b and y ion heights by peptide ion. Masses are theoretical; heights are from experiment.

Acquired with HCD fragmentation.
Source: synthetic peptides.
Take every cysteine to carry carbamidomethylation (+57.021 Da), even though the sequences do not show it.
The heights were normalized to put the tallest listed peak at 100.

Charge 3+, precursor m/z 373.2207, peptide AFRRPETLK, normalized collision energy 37
147.113	26	y1
219.113	7	b2
260.197	3	y2
266.161	12	b4(2+)
314.688	7	b5(2+)
361.245	2	y3
375.214	7	b3
379.209	100	b6(2+)
429.733	22	b7(2+)
490.287	4	y4
531.315	4	b4
587.340	1	y5
858.458	3	b7

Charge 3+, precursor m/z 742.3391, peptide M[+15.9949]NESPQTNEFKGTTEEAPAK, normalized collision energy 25
147.113	2	y1
262.086	32	b2
315.203	9	y3
386.240	6	y4
391.128	27	b3
478.160	20	b4
515.282	2	y5
516.272	4	y10(2+)
589.806	6	y11(2+)
644.325	2	y6
654.328	3	y12(2+)
703.272	2	b6
711.349	6	y13(2+)
740.822	1	b13(2+)
745.373	5	y7
761.873	11	y14(2+)
825.902	3	y15(2+)
846.420	2	y8
874.429	100	y16(2+)
903.442	10	y9
917.945	78	y17(2+)
920.389	1	b16(2+)
955.907	2	b17(2+)
982.466	32	y18(2+)
1031.537	1	y10
1039.487	11	y19(2+)
1047.405	2	b9
1178.605	2	y11
1194.473	2	b10

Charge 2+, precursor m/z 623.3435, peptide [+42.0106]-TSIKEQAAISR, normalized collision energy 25
175.119	9	y1
231.098	4	b2
262.151	19	y2
344.182	24	b3
375.235	12	y3
446.272	19	y4
451.756	56	y8(2+)
472.277	3	b4
508.298	26	y9(2+)
517.309	24	y5
551.814	48	y10(2+)
601.319	26	b5
645.368	47	y6
729.378	7	b6
774.410	100	y7
800.415	5	b7
871.452	4	b8
902.505	60	y8
984.536	5	b9
1015.589	4	y9
1071.568	2	b10
1102.621	3	y10

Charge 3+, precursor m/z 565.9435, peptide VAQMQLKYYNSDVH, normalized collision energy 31
156.077	100	y1
171.113	42	b2
255.145	52	y2
299.171	25	b3
370.172	7	y3
430.212	3	b4
457.204	13	y4
513.238	10	y8(2+)
569.780	10	y9(2+)
571.247	23	y5
633.809	13	y10(2+)
671.354	3	b6
699.330	47	y11(2+)
734.310	25	y6
763.359	37	y12(2+)
798.877	72	y13(2+)
897.374	34	y7
962.513	5	b8
1025.469	16	y8
1138.553	10	y9
1266.611	3	y10
1441.678	3	b12

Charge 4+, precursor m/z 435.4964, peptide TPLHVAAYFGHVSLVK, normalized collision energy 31
147.113	92	y1
199.108	8	b2
225.129	11	b4(2+)
246.181	30	y2
274.663	12	b5(2+)
310.182	8	b6(2+)
312.192	2	b3
341.716	38	y6(2+)
345.700	3	b7(2+)
359.265	8	y3
370.227	32	y7(2+)
427.232	8	b8(2+)
443.761	74	y8(2+)
446.297	63	y4
449.251	62	b4
460.907	6	b13(3+)
476.598	100	y13(3+)
514.293	41	y14(3+)
525.293	64	y9(2+)
545.366	58	y5
546.644	77	y15(3+)
548.319	13	b5
560.811	63	y10(2+)
596.330	74	y11(2+)
597.806	14	b11(2+)
619.356	6	b6
645.864	38	y12(2+)
647.341	10	b12(2+)
690.393	11	b7
690.857	15	b13(2+)
714.393	35	y13(2+)
739.446	81	y7
770.935	3	y14(2+)
853.457	8	b8
886.515	56	y8
1049.578	17	y9
1057.547	5	b10
1120.615	11	y10
1191.652	17	y11
1290.720	3	y12

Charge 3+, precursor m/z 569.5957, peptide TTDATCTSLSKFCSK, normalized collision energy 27
147.113	2	y1
203.103	17	b2
234.145	2	y2
318.130	3	b3
394.175	2	y3
529.271	1	y9(2+)
541.244	3	y4
609.286	8	y10(2+)
659.810	22	y11(2+)
695.329	23	y12(2+)
752.842	100	y13(2+)
756.371	5	y6
803.366	14	y14(2+)
869.455	3	y7
956.487	4	y8
1057.535	4	y9

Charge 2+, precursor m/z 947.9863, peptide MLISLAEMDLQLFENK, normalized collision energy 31
147.113	6	y1
245.132	100	b2
261.156	30	y2
358.216	21	b3
390.198	19	y3
445.248	22	b4
537.267	52	y4
558.332	5	b5
629.369	4	b6
650.351	35	y5
758.412	5	b7
778.409	18	y6
891.493	22	y7
1004.479	5	b9
1006.520	24	y8
1117.563	1	b10
1137.561	31	y9
1266.604	37	y10
1337.641	54	y11
1450.725	10	y12
1537.757	21	y13
1650.841	4	y14